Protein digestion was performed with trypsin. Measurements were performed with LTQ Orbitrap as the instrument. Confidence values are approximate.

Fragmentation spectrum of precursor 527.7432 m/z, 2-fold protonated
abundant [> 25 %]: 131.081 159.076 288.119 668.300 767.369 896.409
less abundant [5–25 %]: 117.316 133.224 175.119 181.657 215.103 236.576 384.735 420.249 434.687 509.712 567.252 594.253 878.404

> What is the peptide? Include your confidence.
SAEVTNYDR (confident, 99%)

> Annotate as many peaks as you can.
{"668.300": "y5", "767.369": "y6", "896.409": "y7", "131.081": "a2", "288.119": "b3", "159.076": "b2", "567.252": "y4", "175.119": "y1", "878.404": "y7-H2O"}